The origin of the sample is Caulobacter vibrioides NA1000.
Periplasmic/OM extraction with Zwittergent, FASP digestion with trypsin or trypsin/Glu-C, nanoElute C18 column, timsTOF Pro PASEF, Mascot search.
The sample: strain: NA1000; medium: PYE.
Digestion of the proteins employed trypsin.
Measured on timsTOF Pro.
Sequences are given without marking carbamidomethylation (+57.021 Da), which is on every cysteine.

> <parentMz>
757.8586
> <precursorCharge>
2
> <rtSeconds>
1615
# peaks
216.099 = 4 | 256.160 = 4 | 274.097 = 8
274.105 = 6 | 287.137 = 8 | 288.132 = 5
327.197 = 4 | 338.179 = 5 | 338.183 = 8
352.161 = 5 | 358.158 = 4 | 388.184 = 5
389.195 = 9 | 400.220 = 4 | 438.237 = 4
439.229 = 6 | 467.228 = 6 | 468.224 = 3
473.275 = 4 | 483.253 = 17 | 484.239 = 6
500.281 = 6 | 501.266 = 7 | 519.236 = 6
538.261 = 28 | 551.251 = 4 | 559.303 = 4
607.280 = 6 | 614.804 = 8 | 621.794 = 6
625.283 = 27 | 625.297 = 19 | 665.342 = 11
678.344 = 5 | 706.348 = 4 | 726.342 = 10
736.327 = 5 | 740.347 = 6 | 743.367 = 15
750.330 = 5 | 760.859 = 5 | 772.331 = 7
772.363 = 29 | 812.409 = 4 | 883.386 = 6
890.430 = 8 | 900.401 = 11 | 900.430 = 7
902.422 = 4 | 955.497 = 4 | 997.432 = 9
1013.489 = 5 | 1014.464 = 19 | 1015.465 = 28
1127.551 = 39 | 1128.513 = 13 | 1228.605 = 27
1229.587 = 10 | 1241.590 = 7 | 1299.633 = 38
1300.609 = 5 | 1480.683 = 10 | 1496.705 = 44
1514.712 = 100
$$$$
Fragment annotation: 338.183 y2, 467.228 y3, 538.261 y4, 625.297 y5, 772.363 y6, 900.430 y7, 1014.464 y8, 1127.551 y9, 1228.605 y10, 614.804 y10^2+, 1299.633 y11, 216.099 b2, 287.137 b3, 388.184 b4, 501.266 b5, 743.367 b7, 890.430 b8, 607.280 y5-H2O, 883.386 y7-NH3, 997.432 y8-NH3, 483.253 b5-H2O, 484.239 b5-NH3, 726.342 b7-NH3, 473.275 a5, 400.220 int. ATLN
Rank 1: SQATLNQFSAEYR
Conf.: very strong
PTMs: none
Elemental formula: C65H99N19O23
Error: -8.9 ppm
Cleavages seen: 10 of 12
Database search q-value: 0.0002
Precursor neutral mass: 1513.703 Da